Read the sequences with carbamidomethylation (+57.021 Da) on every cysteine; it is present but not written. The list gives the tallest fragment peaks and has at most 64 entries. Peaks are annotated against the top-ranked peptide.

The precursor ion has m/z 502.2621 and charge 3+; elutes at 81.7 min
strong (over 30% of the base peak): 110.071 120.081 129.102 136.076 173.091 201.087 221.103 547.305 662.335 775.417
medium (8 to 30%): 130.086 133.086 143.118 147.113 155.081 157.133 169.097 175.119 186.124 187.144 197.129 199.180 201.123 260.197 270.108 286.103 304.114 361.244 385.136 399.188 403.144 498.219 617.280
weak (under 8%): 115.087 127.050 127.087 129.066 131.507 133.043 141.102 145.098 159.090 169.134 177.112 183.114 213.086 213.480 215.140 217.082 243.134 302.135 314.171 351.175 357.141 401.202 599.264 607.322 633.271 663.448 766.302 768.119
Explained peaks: 662.34 -> y6, 547.31 -> y5, 129.10 -> y1-H2O, 775.42 -> y7, 201.09 -> b2, 173.09 -> a2, 147.11 -> y1, 130.09 -> y1-NH3, 260.20 -> y2, 617.28 -> b6, 498.22 -> b5-H2O, 403.14 -> internal-DSEA, 304.11 -> internal-SDT, 286.10 -> internal-SDT-H2O, 599.26 -> b6-H2O, 314.17 -> b3, 401.20 -> b4
Call: AEISDTLLDSEAIK
Reliability: high
Modified residues: none
Chemical formula: C64H109N15O26
Precursor mass error: -1.6 ppm
Explained intensity: 38%
Source protein: ATP-dependent protease ATPase subunit HslU (hslU, O25254)
Residues: 226-239
Measured neutral mass: 1503.764 Da

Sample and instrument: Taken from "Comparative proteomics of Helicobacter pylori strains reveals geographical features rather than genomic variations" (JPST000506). Sample conditions: organism: Helicobacter pylori. The proteins were cleaved with trypsin.